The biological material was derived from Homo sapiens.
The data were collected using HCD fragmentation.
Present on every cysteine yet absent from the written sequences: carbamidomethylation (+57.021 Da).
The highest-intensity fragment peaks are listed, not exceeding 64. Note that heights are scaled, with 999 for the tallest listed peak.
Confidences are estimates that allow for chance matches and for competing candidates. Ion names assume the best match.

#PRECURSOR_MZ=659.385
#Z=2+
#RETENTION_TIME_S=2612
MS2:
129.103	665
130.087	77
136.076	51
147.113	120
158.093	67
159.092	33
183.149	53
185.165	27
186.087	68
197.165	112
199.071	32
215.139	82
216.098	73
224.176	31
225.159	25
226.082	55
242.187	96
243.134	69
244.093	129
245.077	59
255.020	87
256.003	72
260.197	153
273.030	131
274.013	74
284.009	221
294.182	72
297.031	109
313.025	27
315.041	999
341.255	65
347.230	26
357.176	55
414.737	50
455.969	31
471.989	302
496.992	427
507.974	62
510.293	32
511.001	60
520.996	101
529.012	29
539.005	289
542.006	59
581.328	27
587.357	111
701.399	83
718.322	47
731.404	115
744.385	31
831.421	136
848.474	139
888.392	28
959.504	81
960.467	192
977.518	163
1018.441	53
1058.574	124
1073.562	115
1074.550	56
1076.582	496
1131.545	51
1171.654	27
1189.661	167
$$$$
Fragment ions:
129.103,y1-H2O
1076.582,y9
960.467,y8-NH3
1189.661,y10
977.518,y8
260.197,y2
848.474,y7
1058.574,b9
147.113,y1
731.404,b6
587.357,y5
242.187,b2
701.399,y6
959.504,b8
130.087,y1-NH3
294.182,y5++
341.255,b3
414.737,b7++
224.176,b2-H2O
1171.654,b10
225.159,b2-NH3
Possible peptides:
* KIVEFNPMVLK, probability 0.99
Monoisotopic mass: 1316.7526 Da | Explained intensity: 40% | From protein: Glycosyltransferase 8 domain-containing protein 2 (GLT8D2, Q9H1C3) | Residues: 109-119 | Measured neutral mass: 1316.755 Da | Order taken from the database: none